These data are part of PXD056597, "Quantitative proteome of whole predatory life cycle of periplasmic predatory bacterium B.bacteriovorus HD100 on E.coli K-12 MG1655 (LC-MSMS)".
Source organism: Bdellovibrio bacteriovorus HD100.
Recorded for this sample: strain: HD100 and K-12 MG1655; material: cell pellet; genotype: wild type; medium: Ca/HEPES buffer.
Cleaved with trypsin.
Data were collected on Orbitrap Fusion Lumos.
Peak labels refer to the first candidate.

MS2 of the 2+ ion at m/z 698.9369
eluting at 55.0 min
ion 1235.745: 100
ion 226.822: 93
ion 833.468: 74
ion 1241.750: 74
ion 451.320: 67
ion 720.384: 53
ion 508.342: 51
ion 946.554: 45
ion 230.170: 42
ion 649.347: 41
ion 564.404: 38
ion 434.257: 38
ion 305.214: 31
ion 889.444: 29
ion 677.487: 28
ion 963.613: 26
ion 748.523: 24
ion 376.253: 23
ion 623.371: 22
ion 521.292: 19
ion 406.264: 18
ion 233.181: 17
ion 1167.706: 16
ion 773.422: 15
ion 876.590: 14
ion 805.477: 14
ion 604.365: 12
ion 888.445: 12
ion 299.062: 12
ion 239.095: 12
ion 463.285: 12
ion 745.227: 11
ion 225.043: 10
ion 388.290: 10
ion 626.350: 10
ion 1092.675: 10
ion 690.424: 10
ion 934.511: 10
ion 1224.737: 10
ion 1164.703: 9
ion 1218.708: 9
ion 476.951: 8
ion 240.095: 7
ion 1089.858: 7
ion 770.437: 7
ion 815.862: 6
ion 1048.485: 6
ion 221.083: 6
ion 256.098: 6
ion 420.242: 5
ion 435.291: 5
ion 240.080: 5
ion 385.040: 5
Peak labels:
cleaved tag: 305.214
a1: 406.264
b1: 434.257
y1: 451.320
b2: 521.292
y2: 564.404
b3: 649.347
y3: 677.487
precursor-NH3^2: 690.424
b4: 720.384
y4: 748.523
a5: 805.477
b5: 833.468
y5: 876.590
b6: 946.554
y6: 963.613
Match: (tmtpro)-ESQALLK(tmtpro)
Confidence: confident, 99%
Modified residues: a TMTpro tag on the N-terminus and a TMTpro tag on K7 | Molecular formula: C50[13C]14H111N11[15N]4O18 | Precursor mass error: +0.7 ppm | Matched intensity: 43% | Cleavages seen: 6 of 6 | Protein match: S-adenosylmethionine-dependent methyltransferase domain-containing protein (Bd3615, Q6MHD5) | Species: Bdellovibrio bacteriovorus | Order taken from the database: none